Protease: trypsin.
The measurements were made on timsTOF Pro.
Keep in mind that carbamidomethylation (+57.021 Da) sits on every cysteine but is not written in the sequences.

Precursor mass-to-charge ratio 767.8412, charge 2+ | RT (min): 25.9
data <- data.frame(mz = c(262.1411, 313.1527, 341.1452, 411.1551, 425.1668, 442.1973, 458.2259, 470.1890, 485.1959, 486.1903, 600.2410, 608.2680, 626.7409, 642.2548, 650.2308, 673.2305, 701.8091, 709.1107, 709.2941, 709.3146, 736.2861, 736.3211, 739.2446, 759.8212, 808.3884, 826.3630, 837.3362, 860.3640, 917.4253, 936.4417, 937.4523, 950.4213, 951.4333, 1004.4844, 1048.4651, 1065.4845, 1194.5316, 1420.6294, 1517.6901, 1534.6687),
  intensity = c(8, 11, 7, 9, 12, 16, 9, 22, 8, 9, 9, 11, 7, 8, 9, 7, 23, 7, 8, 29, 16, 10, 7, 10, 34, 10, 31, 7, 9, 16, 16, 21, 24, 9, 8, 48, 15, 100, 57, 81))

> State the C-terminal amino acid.
Residue: lysine (K).

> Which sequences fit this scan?
#1 GGPEEEQVTNTMDK: 99%

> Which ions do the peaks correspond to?
mz,ion
262.14,y(2) +DK
608.27,y(5) +NTM
709.31,y(6) +T
808.39,y(7) +V
936.44,y(8) +Q
1065.48,y(9) +E
1194.53,y(10) +E
1420.63,y(12) +PE
341.15,b(4)
470.19,b(5) +E
826.36,b(8) +EQV
1048.47,y(9)-17
701.81,y(12)-18^2
313.15,a(4)
1534.67,parent
458.23,internal-EQVT
937.45,y(8) M+1

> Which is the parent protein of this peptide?
Transaldolase (LOC106587773, A0ABM3E089, Salmo salar), residues 74 to 87; the same sequence is also encoded elsewhere (other genes: 2).

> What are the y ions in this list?
y2, y5, y6, y7, y8, y9, y10 and y12.

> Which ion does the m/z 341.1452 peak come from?
The identity of the m/z 341.1452 peak is b(4): the first 4 residues (GGPE), charge 1+.